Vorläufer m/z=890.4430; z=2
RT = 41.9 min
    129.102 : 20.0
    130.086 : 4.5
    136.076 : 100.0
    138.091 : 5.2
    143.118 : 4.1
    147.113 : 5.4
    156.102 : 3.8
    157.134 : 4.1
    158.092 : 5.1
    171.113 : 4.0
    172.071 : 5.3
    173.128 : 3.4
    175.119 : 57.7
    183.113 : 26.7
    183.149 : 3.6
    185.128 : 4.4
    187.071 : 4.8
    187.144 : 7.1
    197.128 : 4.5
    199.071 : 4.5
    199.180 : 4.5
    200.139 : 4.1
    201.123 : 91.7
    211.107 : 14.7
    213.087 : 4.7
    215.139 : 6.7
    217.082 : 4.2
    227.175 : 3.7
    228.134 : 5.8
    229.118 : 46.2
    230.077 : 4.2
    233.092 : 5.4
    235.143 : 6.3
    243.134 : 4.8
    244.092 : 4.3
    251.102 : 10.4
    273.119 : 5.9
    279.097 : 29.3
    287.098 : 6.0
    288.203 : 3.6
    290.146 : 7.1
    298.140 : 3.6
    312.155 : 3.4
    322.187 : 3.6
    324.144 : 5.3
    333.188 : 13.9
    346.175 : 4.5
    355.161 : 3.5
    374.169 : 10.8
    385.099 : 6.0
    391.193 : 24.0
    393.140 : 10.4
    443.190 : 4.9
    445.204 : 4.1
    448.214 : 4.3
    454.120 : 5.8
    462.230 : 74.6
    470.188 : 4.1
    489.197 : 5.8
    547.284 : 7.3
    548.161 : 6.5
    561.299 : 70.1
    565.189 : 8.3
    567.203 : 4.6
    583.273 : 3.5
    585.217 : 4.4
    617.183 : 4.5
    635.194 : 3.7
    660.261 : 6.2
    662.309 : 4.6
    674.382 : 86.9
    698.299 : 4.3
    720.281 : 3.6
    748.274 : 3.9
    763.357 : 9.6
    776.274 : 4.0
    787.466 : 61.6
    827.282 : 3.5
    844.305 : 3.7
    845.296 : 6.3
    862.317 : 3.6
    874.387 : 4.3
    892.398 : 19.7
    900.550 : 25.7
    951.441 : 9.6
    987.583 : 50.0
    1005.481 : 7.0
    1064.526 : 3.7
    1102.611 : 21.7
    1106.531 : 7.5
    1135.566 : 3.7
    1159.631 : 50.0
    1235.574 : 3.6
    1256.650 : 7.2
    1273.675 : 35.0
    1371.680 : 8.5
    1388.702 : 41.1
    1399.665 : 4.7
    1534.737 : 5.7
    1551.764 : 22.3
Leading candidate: EVYDNGDSLIIVATDR
Match confidence: 0.99
Also possible: nothing close
Monoisotopic mass: 1778.8687 Da
Matched intensity: 75%
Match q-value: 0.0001
Protein: Phosphoribosylaminoimidazole-succinocarboxamide synthase (purC, C7GDM8)
Taxon: Roseburia intestinalis
Order taken from the database: E1-V2
Marked peaks: 175.12 -> y1+; 290.15 -> y2+; 391.19 -> y3+; 462.23 -> y4+; 561.30 -> y5+; 674.38 -> y6+; 787.47 -> y7+; 900.55 -> y8+; 987.58 -> y9+; 1102.61 -> y10+; 1159.63 -> y11+; 1273.68 -> y12+; 1388.70 -> y13+; 1551.76 -> y14+; 229.12 -> b2+; 158.09 -> y1-NH3+; 273.12 -> y2-NH3+; 445.20 -> y4-NH3+; 1256.65 -> y12-NH3+; 1534.74 -> y14-NH3+; 211.11 -> b2-H2O+; 374.17 -> b3-H2O+; 489.20 -> b4-H2O+; 660.26 -> b6-H2O+; 776.27 -> b7-NH3+; 862.32 -> b8-H2O+; 1371.68 -> b13-H2O+; 201.12 -> a2+; 143.12 -> int(VA-CO); 171.11 -> int(VA); 172.07 -> int(NG); 199.07 -> int(TD-H2O); 199.18 -> int(LI-CO); 217.08 -> int(TD); 227.18 -> int(LI); 230.08 -> int(DN); 251.10 -> int(YD-CO); 279.10 -> int(YD); 287.10 -> int(DNG); 393.14 -> int(YDN); 136.08 -> imm. Y

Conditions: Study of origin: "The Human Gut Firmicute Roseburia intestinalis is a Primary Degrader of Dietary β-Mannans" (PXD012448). Sample species: Roseburia intestinalis L1-82. The digestion used trypsin. Instrument used: Q Exactive. Fragmentation used: HCD.